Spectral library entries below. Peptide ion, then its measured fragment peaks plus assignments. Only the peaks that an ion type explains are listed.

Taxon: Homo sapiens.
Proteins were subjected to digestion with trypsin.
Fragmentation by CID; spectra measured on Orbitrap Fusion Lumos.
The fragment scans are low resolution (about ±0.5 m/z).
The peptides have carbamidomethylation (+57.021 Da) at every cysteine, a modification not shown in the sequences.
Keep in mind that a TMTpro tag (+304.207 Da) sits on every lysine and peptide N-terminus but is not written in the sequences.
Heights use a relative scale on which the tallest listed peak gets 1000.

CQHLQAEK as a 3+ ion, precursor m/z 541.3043
365.87	1000 b3++
486.36	859 b5++
651.41	726 y3
422.43	657 b4++
535.66	577 prec-H2O+++
779.50	453 y4
521.82	406 b6++
451.37	406 y1
580.43	341 y2
586.36	327 b7++
730.36	290 b3
652.47	172 y3 isotope
762.52	172 y4-NH3
780.46	153 y4 isotope
593.38	151 b2
892.55	103 y5
515.24	94 y6++
761.45	89 y4-H2O
843.49	80 b4
581.45	73 y2 isotope
446.82	67 y5++
452.27	56 y1 isotope
763.47	43 y4-NH3 isotope
562.35	43 y2-H2O
Reliability: secure

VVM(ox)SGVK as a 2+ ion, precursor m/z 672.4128
348.22	1000 y4++
940.68	125 y6
663.42	104 prec-H2O++
404.34	88 b1
451.39	65 y1
607.41	61 y3
503.41	60 b2
893.61	60 b6
Reliability: probable